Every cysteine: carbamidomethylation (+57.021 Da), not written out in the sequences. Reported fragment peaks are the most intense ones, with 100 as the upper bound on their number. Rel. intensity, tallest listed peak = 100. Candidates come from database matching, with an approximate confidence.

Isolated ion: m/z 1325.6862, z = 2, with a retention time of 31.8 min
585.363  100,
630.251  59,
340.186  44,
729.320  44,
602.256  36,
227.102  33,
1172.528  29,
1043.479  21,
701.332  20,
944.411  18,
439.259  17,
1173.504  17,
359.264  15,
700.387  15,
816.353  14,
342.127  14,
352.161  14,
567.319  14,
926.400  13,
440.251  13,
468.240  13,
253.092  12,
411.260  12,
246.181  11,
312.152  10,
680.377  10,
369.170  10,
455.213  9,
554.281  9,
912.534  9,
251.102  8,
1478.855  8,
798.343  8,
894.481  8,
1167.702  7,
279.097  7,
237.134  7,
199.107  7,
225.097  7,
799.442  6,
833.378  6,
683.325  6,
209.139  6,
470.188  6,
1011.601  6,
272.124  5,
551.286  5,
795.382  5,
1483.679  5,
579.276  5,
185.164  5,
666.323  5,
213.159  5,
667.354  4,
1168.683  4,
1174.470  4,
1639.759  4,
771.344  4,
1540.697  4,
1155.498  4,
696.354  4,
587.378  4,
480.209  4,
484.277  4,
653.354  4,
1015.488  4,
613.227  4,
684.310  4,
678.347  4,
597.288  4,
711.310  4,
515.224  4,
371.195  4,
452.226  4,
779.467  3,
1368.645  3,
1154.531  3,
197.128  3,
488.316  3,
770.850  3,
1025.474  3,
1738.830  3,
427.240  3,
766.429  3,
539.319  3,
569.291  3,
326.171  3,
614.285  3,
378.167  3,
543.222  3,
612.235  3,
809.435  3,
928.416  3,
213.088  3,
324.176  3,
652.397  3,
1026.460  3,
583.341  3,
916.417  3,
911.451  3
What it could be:
1) DYVDHVSQVEPVDGVVLVDPELVK [99%]
Elemental formula: C119H188N28O40
Calculated mass: 2649.3538 Da
Mass error: +1.5 ppm
Bonds covered: 18 of 23
From protein: S-arrestin (Sag, P20443)
Residues: 31-54
Precursor neutral mass: 2649.358 Da
Order taken from the database: D1-Y2, D4-H5, P11-V12, L17-V18, V23-K24
Assignments:
246.181: y_2
359.264: y_3
488.316: y_4
585.363: y_5
700.387: y_6
912.534: y_8
1011.601: y_9
1167.702: y_11
1478.855: y_14
279.097: b_2
378.167: b_3
630.251: b_5
729.320: b_6
816.353: b_7
944.411: b_8
1043.479: b_9
1172.528: b_10
1368.645: b_12
1483.679: b_13
1540.697: b_14
770.850: b_14^2+
1639.759: b_15
1738.830: b_16
612.235: b_5-H2O
711.310: b_6-H2O
798.343: b_7-H2O
926.400: b_8-H2O
1025.474: b_9-H2O
1026.460: b_9-NH3
1155.498: b_10-NH3
251.102: a_2
602.256: a_5
916.417: a_8
1015.488: a_9
185.164: internal VL-CO
197.128: internal PV
199.107: internal EP-CO
209.139: internal HV-CO
213.088: internal DP
213.159: internal VL
225.097: internal DH-CO
227.102: internal EP
237.134: internal HV
253.092: internal DH
272.124: internal VDG
326.171: internal VEP
340.186: internal PEL
342.127: internal DPE
352.161: internal VDH
371.195: internal VDGV
439.259: internal PELV
452.226: internal HVSQ
455.213: internal DPEL
515.224: internal YVDH

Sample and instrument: The sample was sourced from Mus musculus. Retina lysates in T-PER, SDS-PAGE with lanes cut into 3 fractions, in-gel trypsin digestion; nano-LC on a C18 column coupled to a Q Exactive HF-X, top-18 data-dependent MS2. Experimental condition: strain: C57BL/6J; material: retina; extract: global proteome (no glycan enrichment). Proteins were proteolysed with trypsin. Fragmentation used: HCD.